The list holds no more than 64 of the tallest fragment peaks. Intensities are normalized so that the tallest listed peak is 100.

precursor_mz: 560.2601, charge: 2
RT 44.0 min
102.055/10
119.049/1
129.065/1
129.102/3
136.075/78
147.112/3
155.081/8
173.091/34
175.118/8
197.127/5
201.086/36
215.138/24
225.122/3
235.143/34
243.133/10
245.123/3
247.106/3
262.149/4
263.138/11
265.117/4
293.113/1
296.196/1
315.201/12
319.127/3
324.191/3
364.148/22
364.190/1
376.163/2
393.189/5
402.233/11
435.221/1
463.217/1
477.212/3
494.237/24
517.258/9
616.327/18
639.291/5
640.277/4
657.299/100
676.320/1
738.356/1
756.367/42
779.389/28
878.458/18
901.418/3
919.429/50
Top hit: AEYVYTMSR
Certainty: 99%
Also possible: none close
Modified residues: none | Precursor error: -0.9 ppm | Explained intensity: 75% | Backbone bonds with an ion: 7 of 8 | From protein: Energy-dependent translational throttle protein EttA (ettA, Q9KU31) | Observed mass: 1118.506 Da | Residues the ladder does not order: A1-E2
Explained peaks:
- 102.06: imm E
- 136.08: imm Y
- 173.09: a2
- 175.12: y1
- 201.09: b2
- 235.14: internal YV-CO
- 245.12: y2-NH3
- 247.11: internal YT-H2O
- 262.15: y2
- 263.14: internal YV
- 265.12: internal YT
- 293.11: internal EY
- 364.15: b3
- 376.16: y3-NH3
- 393.19: y3
- 435.22: a4
- 463.22: b4
- 477.21: y4-NH3
- 494.24: y4
- 639.29: y5-H2O
- 640.28: y5-NH3
- 657.30: y5
- 738.36: y6-H2O
- 756.37: y6
- 901.42: y7-H2O
- 919.43: y7

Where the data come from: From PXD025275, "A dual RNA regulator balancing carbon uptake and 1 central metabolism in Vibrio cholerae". Sample from Vibrio cholerae O1 biovar El Tor str. N16961. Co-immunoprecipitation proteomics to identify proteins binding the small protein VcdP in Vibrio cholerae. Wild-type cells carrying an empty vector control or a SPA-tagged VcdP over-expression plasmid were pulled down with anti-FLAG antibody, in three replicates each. The sample: material: cell lysate immunoprecipitate; genotype: wild type with SPA-tagged vcdP over-expression plasmid; treatment: anti-FLAG pull-down; medium: LB; time: mid-log phase. Protease: trypsin. MS/MS on Q Exactive Plus, fragmentation by HCD.